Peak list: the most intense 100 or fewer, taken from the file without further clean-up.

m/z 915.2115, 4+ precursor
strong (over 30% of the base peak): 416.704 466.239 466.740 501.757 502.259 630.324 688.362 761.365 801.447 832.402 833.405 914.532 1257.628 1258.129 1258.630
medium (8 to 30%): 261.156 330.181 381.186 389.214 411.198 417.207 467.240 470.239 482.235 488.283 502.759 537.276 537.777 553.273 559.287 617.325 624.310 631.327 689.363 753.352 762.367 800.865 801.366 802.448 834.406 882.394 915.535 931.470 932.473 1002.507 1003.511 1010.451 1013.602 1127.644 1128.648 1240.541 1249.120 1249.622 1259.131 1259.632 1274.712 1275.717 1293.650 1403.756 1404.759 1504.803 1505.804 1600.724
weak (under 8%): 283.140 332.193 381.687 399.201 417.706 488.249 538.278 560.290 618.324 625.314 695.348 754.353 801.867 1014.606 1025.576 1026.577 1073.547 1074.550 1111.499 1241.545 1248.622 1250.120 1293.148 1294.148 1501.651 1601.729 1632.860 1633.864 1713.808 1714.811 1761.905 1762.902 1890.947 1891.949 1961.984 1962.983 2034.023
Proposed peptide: [+26.0157]-FGVSAAAMAVAAAPGAGGAAAAEEQTEFNVILAEVGANK, 85%
Modified residues: an acetaldehyde adduct on the N-terminus
Error: +0.7 ppm
Intensity explained: 62%
Backbone bonds with an ion: 26 of 38
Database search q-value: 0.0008
Taxon: Cupriavidus necator
Precursor neutral mass: 3656.817 Da
Stretches of unproven order: F1-V3, S4-A5, P14-A21, V30-I31, N38-K39
Fragment annotation: 261.156 = y2, 332.193 = y3, 389.214 = y4, 488.283 = y5, 617.325 = y6, 688.362 = y7, 801.447 = y8, 1013.602 = y10, 1127.644 = y11, 1274.712 = y12, 1403.756 = y13, 1504.803 = y14, 1632.860 = y15, 1761.905 = y16, 1890.947 = y17, 1961.984 = y18, 1257.628 = y26++, 1293.148 = y27++, 330.181 = b3, 488.249 = b5, 559.287 = b6, 630.324 = b7, 761.365 = b8, 832.402 = b9, 931.470 = b10, 1002.507 = b11, 1073.547 = b12, 1248.622 = y26-H2O++, 1249.120 = y26-NH3++, 399.201 = b4-H2O, 470.239 = b5-H2O, 283.140 = int(PGAG), 411.198 = int(PGAGGA), 560.290 = b6 isotope, 618.324 = y6 isotope, 631.327 = b7 isotope, 689.363 = y7 isotope, 762.367 = b8 isotope, 802.448 = y8 isotope, 833.405 = b9 isotope, 834.406 = b9 2nd isotope, 932.473 = b10 isotope, 1003.511 = b11 isotope, 1014.606 = y10 isotope, 1074.550 = b12 isotope, 1128.648 = y11 isotope, 1249.622 = y26-NH3++ isotope, 1250.120 = y26-NH3++ 2nd isotope, 1258.129 = y26++ isotope, 1258.630 = y26++ 2nd isotope, 1259.131 = y26++ 3rd isotope, 1275.717 = y12 isotope, 1293.650 = y27++ isotope, 1294.148 = y27++ 2nd isotope, 1404.759 = y13 isotope, 1505.804 = y14 isotope, 1633.864 = y15 isotope, 1762.902 = y16 isotope, 1891.949 = y17 isotope, 1962.983 = y18 isotope

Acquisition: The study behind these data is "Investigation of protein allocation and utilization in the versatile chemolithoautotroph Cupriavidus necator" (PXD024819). organism=Cupriavidus necator H16. Experimental condition: strain: H16 (DSM 428); genome: GCA_000009285.2; material: whole cells; setting: chemostat steady state; medium: minimal medium, ammonium limitation (fructose carbon source); dilution rate: 0.25 per hour. For digestion, trypsin was used. The peptide ions were fragmented by HCD; the mass spectrometer was Q Exactive HF.